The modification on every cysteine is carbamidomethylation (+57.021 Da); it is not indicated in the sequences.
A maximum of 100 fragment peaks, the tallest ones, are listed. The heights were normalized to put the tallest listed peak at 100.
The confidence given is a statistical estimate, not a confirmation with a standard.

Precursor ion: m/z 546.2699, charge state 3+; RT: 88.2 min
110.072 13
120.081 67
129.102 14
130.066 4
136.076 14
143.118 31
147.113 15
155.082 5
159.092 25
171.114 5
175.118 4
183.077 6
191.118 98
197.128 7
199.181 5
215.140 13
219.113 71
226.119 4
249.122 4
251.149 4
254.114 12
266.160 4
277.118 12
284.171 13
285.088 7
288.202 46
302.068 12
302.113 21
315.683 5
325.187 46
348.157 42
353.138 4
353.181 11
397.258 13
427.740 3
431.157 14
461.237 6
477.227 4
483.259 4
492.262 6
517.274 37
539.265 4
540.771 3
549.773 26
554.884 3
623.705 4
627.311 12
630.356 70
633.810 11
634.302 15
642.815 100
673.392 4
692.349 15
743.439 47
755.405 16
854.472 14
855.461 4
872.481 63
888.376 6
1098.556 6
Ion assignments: 147.113: y_1, 284.171: y_2, 397.258: y_3, 627.311: y_5, 755.405: y_6, 854.472: y_7, 427.740: y_7^2+, 492.262: y_8^2+, 549.773: y_9^2+, 642.815: y_10^2+, 692.349: y_11^2+, 183.077: b_2, 254.114: b_3, 353.181: b_4, 539.265: b_5, 129.102: y_1-H2O, 266.160: y_2-H2O, 483.259: y_8-H2O^2+, 540.771: y_9-H2O^2+, 633.810: y_10-H2O^2+, 634.302: y_10-NH3^2+, 155.082: a_2, 226.119: a_3, 325.187: a_4, 431.157: internal WDE, 110.072: imm H, 159.092: imm W
Assignment: (pyro)-QAAVWDEVKDDLHK - 99%
Formula: C73H109N19O24 | Calculated mass: 1635.7893 Da | Mass error: -0.9 ppm | Explained intensity: 37% | Bonds covered: 11 of 13 | Taxon: Liquorilactobacillus hordei | Observed mass: 1635.788 Da

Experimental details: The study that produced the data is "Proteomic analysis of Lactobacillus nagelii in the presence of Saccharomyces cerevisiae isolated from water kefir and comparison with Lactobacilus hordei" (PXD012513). Recorded for this sample: organism: Liquorilactobacillus hordei; strain: TMW 1.1822; material: whole culture cells; treatment: none (single culture); time: 10 hour; medium: water kefir medium. Proteins were cut into peptides with trypsin. Instrument: Q Exactive HF; fragmentation: HCD.